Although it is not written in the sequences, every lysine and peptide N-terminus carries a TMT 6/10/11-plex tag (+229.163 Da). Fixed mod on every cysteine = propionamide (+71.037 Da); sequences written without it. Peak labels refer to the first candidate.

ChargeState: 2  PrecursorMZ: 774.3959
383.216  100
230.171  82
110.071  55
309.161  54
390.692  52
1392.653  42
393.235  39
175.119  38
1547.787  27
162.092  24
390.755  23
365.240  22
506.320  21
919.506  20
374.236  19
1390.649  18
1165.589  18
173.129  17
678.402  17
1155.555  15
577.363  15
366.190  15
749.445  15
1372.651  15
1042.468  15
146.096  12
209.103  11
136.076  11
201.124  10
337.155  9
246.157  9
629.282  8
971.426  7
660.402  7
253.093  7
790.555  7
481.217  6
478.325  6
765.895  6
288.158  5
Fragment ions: {"175.119": "y1", "246.157": "y2", "383.216": "y3", "629.282": "y5", "971.426": "y9", "1042.468": "y10", "1155.555": "y11", "393.235": "b1", "506.320": "b2", "577.363": "b3", "678.402": "b4", "749.445": "b5", "919.506": "b7", "1165.589": "b9", "366.190": "y3-NH3", "481.217": "y4-NH3", "660.402": "b4-H2O", "365.240": "a1", "478.325": "a2", "765.895": "precursor-NH3++", "1547.787": "precursor", "209.103": "internal HA", "253.093": "internal DH", "110.071": "imm. H", "136.076": "imm. Y", "230.171": "tag ion"}
Proposed peptide: YLATAS[Dehydrated]TMDHAR
Posterior probability: 45%
Other contenders: YLATAST[Dehydrated]MDHAR, probability 40%
Organism: Mus musculus | Precursor neutral mass: 1546.777 Da

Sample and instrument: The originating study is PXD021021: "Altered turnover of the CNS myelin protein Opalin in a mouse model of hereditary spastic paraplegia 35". This sample is of Mus musculus origin. Sample details: material: brain myelin; mixed conditions: wild type and FA2H knockout at 6, 13 and 17 months. Proteolytic enzyme: trypsin. Note that the instrument was LTQ Orbitrap Velos. Fragment m/z values are singly charged equivalents where a charge could be assigned, and as recorded otherwise.